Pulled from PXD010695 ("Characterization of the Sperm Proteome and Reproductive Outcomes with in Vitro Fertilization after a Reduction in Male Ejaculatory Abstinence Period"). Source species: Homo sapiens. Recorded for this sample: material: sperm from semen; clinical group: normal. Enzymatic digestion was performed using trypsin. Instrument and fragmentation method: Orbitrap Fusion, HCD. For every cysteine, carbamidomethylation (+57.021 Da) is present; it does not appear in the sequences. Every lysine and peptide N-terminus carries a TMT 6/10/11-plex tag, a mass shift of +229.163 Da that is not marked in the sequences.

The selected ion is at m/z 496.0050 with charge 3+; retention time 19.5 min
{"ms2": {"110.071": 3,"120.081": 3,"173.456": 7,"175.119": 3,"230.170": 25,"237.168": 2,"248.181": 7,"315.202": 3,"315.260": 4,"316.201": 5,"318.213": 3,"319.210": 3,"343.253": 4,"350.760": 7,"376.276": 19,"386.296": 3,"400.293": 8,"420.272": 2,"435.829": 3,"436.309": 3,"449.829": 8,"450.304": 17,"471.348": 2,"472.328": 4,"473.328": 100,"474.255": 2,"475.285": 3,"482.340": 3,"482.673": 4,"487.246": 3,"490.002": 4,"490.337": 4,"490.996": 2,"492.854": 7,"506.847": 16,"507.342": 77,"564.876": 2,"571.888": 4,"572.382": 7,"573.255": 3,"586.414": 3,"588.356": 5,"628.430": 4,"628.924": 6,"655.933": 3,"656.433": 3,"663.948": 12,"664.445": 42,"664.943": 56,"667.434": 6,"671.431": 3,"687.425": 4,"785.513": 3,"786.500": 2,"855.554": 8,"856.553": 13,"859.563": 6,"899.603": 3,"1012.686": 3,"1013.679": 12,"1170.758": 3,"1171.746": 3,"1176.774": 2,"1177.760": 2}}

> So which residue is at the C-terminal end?
It is lysine (K).

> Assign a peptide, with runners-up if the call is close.
  IKVVDPK	secure

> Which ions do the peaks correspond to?
y2 (473.328), b5 2+ (507.342), whole tag (230.170), y1 (376.276), b5 (1013.679), b4 2+ (449.829), b3 2+ (400.293), y6 2+ (572.382), b2 2+ (350.760), y3 (588.356), b1 (343.253), y4 (687.425), p-H2O 3+ 13C (490.337), p-H2O 3+ (490.002), a1 (315.260), KVVD internal (671.431), y5 (786.500), y2 2+ (237.168)

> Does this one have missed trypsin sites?
The chain stayed uncut after K2, which makes 1.

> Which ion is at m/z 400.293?
m/z 400.293 is b3 2+: the first 3 residues (IKV), charge 2+.

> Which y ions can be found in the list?
y1, y2, y3, y4, y5 and y6.

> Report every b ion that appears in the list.
b1, b2, b3, b4 and b5.